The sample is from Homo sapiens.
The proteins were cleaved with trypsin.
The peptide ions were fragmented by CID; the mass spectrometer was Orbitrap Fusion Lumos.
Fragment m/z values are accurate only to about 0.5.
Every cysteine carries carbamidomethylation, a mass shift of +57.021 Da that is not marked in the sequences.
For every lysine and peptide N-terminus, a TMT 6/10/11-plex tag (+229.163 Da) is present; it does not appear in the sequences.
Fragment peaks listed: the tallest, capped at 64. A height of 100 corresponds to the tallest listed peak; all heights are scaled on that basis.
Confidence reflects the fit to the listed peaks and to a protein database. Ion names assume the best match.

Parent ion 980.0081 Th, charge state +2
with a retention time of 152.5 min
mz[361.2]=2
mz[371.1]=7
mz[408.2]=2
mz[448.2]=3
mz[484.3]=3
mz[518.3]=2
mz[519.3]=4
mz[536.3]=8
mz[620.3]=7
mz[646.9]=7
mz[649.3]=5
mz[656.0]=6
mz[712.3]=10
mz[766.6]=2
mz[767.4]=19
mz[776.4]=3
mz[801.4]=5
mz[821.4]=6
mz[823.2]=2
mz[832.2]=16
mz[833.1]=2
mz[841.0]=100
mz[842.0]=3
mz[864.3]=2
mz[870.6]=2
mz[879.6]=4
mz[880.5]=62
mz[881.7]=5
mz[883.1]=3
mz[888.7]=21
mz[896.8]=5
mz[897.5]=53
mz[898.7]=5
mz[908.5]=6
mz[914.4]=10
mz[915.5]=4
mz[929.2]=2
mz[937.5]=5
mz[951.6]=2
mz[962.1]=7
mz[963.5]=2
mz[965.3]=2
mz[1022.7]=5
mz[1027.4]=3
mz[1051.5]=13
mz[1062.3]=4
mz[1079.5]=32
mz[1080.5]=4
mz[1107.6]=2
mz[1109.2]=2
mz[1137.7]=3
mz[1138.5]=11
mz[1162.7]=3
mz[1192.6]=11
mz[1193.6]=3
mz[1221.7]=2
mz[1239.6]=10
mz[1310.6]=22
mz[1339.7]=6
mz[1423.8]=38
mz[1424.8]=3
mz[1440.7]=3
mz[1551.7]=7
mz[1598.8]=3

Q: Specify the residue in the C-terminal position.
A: The residue is phenylalanine (F).

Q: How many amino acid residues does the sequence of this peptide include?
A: Its length is 16 residues.

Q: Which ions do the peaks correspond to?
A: 361.2 [b1], 408.2 [y3], 448.2 [b2], 518.3 [y4-H2O], 519.3 [b3], 536.3 [y4], 620.3 [b4], 649.3 [y5], 767.4 [b5], 821.4 [y7], 880.5 [b6], 881.7 [b6 isotope], 908.5 [y8], 937.5 [b7], 1051.5 [b8], 1079.5 [y10], 1080.5 [y10 isotope], 1138.5 [b9], 1192.6 [y11], 1193.6 [y11 isotope], 1221.7 [b10-H2O], 1239.6 [b10], 1310.6 [b11], 1339.7 [y12], 1423.8 [b12], 1424.8 [b12 isotope], 1440.7 [y13], 1551.7 [b13], 1598.8 [y15]

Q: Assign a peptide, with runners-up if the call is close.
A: MSATFIGNSTAIQELF
ID confidence: 99%
Alternatives: none found

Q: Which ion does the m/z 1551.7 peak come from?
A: That peak, m/z 1551.7, is b13: the first 13 residues (MSATFIGNSTAIQ), charge 1+.